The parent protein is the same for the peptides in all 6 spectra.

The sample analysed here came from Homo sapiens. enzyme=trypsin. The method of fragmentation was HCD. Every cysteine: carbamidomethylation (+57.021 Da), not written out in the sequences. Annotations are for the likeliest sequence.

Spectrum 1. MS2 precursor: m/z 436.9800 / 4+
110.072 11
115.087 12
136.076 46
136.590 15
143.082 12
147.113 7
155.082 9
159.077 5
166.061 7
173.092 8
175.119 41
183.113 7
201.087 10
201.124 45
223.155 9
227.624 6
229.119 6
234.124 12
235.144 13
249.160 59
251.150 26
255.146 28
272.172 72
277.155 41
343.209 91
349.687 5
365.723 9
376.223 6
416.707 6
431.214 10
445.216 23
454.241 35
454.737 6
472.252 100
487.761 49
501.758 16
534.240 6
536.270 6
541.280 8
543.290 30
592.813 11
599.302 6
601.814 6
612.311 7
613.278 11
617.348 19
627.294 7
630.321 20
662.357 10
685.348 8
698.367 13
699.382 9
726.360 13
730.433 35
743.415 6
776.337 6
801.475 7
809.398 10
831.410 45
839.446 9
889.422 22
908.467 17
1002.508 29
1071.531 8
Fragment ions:
y1+ 175.119
y2+ 272.172
y2++ 136.590
y3+ 343.209
y4+ 472.252
y5+ 543.290
y6+ 630.321
y13++ 685.348
b2+ 277.155
b3+ 376.223
b7++ 416.707
b8+ 889.422
b8++ 445.216
b9+ 1002.508
b9++ 501.758
b11++ 601.814
y2-NH3+ 255.146
y4-H2O+ 454.241
y4-H2O++ 227.624
y6-H2O+ 612.311
b11-H2O++ 592.813
a2+ 249.160
internal AT-H2O 155.082
internal SA 159.077
internal AT 173.092
internal LS-H2O 183.113
internal AE 201.087
internal LS 201.124
imm(H) 110.072
imm(Y) 136.076
Likeliest peptide: IYVM[Oxidation]ATHGILSAEAPR
How sure: 90%

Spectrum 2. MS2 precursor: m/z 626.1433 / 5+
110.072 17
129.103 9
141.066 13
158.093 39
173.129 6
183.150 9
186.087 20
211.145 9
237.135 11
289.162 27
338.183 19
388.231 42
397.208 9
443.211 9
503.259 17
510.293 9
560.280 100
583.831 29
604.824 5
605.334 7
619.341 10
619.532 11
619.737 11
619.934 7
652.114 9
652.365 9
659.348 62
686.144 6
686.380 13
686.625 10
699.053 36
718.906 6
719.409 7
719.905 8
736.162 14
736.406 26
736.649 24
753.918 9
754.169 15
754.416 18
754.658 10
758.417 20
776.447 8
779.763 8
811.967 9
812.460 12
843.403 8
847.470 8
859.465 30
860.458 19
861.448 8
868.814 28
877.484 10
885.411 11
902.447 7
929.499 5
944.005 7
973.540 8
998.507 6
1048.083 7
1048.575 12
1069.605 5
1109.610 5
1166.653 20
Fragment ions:
y3+ 289.162
y4+ 388.231
y5+ 503.259
y6+ 560.280
y7+ 659.348
y8+ 758.417
y9+ 859.465
y11+ 1069.605
y12+ 1166.653
y12++ 583.831
y15++ 776.447
y16++ 811.967
y17++ 877.484
y20++ 1048.083
y20+++ 699.053
y22+++ 779.763
y25+++ 868.814
b2+ 186.087
a2+ 158.093
internal LP-CO 183.150
internal LP 211.145
internal VH 237.135
internal TVH 338.183
internal PGLE 397.208
internal PGLEL 510.293
imm(H) 110.072
Likeliest peptide: NATVHPGLELPLMMAKEKPPITVVGDVGGR
How sure: 99%

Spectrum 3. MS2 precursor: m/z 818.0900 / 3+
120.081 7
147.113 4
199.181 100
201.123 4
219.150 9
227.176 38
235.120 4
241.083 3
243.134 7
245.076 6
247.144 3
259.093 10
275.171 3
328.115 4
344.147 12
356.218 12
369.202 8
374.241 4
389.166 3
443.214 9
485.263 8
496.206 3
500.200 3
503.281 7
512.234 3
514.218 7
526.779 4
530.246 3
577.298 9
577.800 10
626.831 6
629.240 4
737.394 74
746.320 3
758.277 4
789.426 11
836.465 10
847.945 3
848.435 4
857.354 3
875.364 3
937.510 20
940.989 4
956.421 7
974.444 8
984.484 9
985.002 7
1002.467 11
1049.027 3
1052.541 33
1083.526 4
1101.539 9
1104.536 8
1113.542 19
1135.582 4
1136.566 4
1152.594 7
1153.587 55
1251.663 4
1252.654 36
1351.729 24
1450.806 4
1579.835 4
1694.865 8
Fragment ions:
y1+ 147.113
y2+ 275.171
y3+ 374.241
y4+ 503.281
y6+ 737.394
y6++ 369.202
y7+ 836.465
y8+ 937.510
y9+ 1052.541
y9++ 526.779
y10+ 1153.587
y10++ 577.298
y11+ 1252.654
y11++ 626.831
y12+ 1351.729
y13+ 1450.806
y14+ 1579.835
y15+ 1694.865
y15++ 847.945
y17++ 940.989
y19++ 1049.027
y20++ 1113.542
b2+ 227.176
b3+ 356.218
b4+ 485.263
b9+ 1002.467
b10+ 1101.539
y10-H2O+ 1135.582
y10-NH3+ 1136.566
y20-H2O++ 1104.536
b10-H2O+ 1083.526
a2+ 199.181
internal VT 201.123
internal PH 235.120
internal EE-H2O 241.083
internal IE 243.134
internal DE 245.076
internal EE 259.093
internal VDE 344.147
internal SSVD 389.166
internal VDEV 443.214
y10++ isotope 577.800
Likeliest peptide: LIEESSVDEVVVTN[Deamidated]TVPHEVQK
How sure: 99%

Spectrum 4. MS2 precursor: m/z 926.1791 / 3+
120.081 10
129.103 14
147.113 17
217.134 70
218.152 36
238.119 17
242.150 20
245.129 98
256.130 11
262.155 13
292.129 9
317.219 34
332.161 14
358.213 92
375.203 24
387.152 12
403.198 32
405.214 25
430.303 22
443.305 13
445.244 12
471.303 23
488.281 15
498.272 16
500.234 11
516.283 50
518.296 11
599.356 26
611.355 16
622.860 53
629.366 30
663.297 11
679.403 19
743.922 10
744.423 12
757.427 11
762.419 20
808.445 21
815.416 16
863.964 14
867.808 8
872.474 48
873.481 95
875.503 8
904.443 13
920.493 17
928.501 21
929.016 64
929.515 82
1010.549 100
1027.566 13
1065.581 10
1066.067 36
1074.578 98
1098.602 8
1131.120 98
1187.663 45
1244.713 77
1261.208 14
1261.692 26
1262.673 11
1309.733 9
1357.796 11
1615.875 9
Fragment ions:
y1+ 147.113
y2+ 218.152
y3+ 317.219
y4+ 430.303
y11+ 1244.713
y11++ 622.860
y12+ 1357.796
y12++ 679.403
y13++ 743.922
y14+ 1615.875
y14++ 808.445
y15++ 872.474
y16++ 929.016
y17++ 1010.549
y18++ 1074.578
y19++ 1131.120
y20++ 1187.663
y22++ 1309.733
y22+++ 873.481
b3+ 256.130
b4+ 403.198
b5+ 516.283
b6+ 629.366
b7+ 757.427
b8+ 920.493
y1-H2O+ 129.103
y15-NH3++ 863.964
y18-H2O++ 1065.581
y18-NH3++ 1066.067
b3-H2O+ 238.119
b5-H2O+ 498.272
b6-H2O+ 611.355
a4+ 375.203
internal PF-CO 217.134
internal LQ 242.150
internal PF 245.129
internal QY 292.129
internal SPF 332.161
internal PFL 358.213
internal QEE 387.152
internal LQY 405.214
internal SPFL 445.244
internal IQEE 500.234
internal LLQY 518.296
internal PFLLQ 599.356
internal PFLLQY 762.419
imm(F) 120.081
y13++ isotope 744.423
y16++ isotope 929.515
Likeliest peptide: ASPFLLQYIQEEIPNYRNAVIVAK
How sure: 99%

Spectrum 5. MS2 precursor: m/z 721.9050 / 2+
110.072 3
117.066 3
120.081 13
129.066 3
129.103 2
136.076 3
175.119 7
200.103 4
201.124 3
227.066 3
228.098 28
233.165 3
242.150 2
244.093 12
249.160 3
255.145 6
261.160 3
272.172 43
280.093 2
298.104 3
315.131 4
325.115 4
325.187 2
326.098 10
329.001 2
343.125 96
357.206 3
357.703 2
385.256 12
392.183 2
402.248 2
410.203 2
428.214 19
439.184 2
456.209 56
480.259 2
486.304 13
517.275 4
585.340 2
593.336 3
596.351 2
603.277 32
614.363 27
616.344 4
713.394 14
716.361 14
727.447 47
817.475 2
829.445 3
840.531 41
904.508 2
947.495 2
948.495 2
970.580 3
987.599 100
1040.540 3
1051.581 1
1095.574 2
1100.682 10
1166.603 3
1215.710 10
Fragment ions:
y1+ 175.119
y2+ 272.172
y3+ 385.256
y4+ 486.304
y5+ 614.363
y6+ 727.447
y7+ 840.531
y8+ 987.599
y9+ 1100.682
y10+ 1215.710
b2+ 228.098
b3+ 343.125
b4+ 456.209
b5+ 603.277
b6+ 716.361
b7+ 829.445
y2-NH3+ 255.145
y5-H2O+ 596.351
y8-NH3+ 970.580
b3-H2O+ 325.115
b3-NH3+ 326.098
b4-NH3+ 439.184
b9-H2O+ 1040.540
a2+ 200.103
a3+ 315.131
a4+ 428.214
precursor-NH3++ 713.394
internal IF-CO 233.165
internal IQ 242.150
internal QD 244.093
internal IF 261.160
imm(F) 120.081
Likeliest peptide: [Acetyl]-GQDIFIIQTIPR
How sure: 99%

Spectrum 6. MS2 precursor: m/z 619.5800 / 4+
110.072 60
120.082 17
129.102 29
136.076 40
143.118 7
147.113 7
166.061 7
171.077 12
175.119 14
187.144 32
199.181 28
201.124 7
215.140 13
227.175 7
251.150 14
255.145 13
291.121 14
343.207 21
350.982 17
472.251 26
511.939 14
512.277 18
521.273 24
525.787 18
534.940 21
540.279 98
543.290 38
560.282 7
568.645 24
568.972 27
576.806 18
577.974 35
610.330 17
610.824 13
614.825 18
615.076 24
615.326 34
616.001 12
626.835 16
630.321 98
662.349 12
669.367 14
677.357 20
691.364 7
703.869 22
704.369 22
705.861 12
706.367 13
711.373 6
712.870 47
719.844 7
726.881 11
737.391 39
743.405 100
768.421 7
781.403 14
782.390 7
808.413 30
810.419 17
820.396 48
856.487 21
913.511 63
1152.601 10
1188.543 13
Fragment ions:
y1+ 175.119
y3+ 343.207
y4+ 472.251
y5+ 543.290
y6+ 630.321
y7+ 743.405
y8+ 856.487
y9+ 913.511
y10++ 525.787
y13++ 677.357
y14++ 726.881
y15++ 808.413
y21++ 1152.601
b14++ 810.419
b16+++ 616.001
y2-NH3+ 255.145
b12-H2O++ 704.369
precursor-H2O++++ 615.076
precursor-NH3++++ 615.326
internal IL-CO 199.181
internal LS 201.124
internal IL 227.175
imm(H) 110.072
imm(Y) 136.076
Likeliest peptide: [Acetyl]-ERGAYKIYVMATHGILSAEAPR
How sure: 98%

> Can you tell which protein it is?
Phosphoribosyl pyrophosphate synthase-associated protein 1 (PRPSAP1, Q14558).

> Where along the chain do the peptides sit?
GQDIFIIQTIPR (57-68), ASPFLLQYIQEEIPNYRNAVIVAK (153-176), NATVHPGLELPLMMAKEKPPITVVGDVGGR (221-250), ERGAYKIYVMATHGILSAEAPR (274-295), IYVMATHGILSAEAPR (280-295), LIEESSVDEVVVTNTVPHEVQK (296-317).

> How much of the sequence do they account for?
31% coverage, from 110 of 356 residues.